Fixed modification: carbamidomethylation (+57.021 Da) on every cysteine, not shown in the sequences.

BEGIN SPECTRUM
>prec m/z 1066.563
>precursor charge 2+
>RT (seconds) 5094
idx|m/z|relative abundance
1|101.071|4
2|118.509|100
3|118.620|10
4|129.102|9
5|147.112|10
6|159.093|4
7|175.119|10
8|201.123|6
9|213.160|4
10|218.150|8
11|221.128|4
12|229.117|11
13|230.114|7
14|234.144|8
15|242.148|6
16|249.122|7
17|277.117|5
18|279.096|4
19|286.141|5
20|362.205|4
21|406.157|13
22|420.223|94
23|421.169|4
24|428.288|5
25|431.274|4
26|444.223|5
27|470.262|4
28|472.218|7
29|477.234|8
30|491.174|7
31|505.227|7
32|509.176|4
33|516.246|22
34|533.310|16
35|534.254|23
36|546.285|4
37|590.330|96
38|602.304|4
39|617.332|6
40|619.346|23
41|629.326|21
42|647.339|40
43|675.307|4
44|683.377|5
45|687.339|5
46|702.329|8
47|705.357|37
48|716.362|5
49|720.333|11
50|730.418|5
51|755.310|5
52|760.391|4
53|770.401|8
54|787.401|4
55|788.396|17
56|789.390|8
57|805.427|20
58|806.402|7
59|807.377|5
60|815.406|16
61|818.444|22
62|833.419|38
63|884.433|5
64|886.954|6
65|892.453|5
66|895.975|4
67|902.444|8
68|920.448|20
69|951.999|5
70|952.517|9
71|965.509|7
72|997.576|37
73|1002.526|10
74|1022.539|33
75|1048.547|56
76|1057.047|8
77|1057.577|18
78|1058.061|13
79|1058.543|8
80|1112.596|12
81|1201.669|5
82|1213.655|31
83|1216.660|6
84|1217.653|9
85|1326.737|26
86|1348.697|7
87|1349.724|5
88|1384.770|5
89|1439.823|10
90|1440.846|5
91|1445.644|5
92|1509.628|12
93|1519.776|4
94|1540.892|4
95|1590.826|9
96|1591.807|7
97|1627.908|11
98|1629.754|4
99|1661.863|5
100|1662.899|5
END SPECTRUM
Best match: FEEVSTLITDPAVIADQKR (prob. 0.99)
Modified residues: none; Molecular formula: C94H154N24O32; Calculated mass: 2131.1161 Da; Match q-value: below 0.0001; From protein: Peptide chain release factor 1 (prfA, A0A412XTP8); Species: Bacteroides intestinalis; Precursor neutral mass: 2131.111 Da; Order taken from the database: F1-E2, P11-V13, A15-D16, Q17-K18
Matched peaks: y9 at 997.58, y11 at 1213.66, y12 at 1326.74, precursor-H2O++ at 1057.58, b7-H2O at 788.40, precursor-NH3++ at 1058.06, b3 at 406.16, y10 at 1112.60, y15 at 1627.91, y1 at 175.12, b9-H2O at 1002.53, y13 at 1439.82, a4 at 477.23, b7 at 806.40, b4 at 505.23, a2 at 249.12, y5 at 617.33, y6 at 730.42, b2 at 277.12, y14 at 1540.89, immonium Q at 101.07, y3 at 431.27, b6-H2O at 675.31

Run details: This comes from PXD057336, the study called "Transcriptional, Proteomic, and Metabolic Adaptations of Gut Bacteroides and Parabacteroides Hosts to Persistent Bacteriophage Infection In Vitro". Proteolysis was carried out with trypsin. Acquisition: HCD on Orbitrap Exploris 480.